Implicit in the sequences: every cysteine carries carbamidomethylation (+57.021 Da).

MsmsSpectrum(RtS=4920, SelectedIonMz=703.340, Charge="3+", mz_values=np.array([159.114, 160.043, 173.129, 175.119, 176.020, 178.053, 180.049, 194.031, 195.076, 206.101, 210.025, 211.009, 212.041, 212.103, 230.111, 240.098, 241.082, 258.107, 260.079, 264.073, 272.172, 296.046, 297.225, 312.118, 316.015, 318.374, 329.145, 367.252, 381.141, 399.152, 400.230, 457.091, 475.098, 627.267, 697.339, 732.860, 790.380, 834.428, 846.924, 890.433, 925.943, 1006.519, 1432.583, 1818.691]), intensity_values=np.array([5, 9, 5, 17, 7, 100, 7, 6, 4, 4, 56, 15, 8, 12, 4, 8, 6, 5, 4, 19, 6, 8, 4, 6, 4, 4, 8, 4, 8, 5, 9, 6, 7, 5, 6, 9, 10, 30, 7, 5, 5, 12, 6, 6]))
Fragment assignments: {"y1": 175.119, "y12²⁺": 697.339, "y13²⁺": 732.860, "y14²⁺": 790.380, "y15²⁺": 846.924, "y16²⁺": 890.433, "y17²⁺": 925.943, "b2": 258.107, "b3": 329.145, "b2-H2O": 240.098, "b2-NH3": 241.082, "b3-NH3": 312.118, "b4-NH3": 399.152, "b6-NH3": 627.267, "a2": 230.111}
Likeliest peptide: QEASLDASQGIEADRFSQR
Confidence in the match: 90%
PTMs: none
Elemental formula: C86H138N28O34
Theoretical neutral mass: 2106.9930 Da
Backbone bonds with an ion: 7 of 18
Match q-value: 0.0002
Protein's organism: Leishmania tarentolae
Measured neutral mass: 2106.998 Da

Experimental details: Organisms in this study: Leishmania tarentolae and Trypanosoma cruzi cruzi. The digesting enzyme was trypsin. The peptide ions were fragmented by HCD; the mass spectrometer was Q Exactive.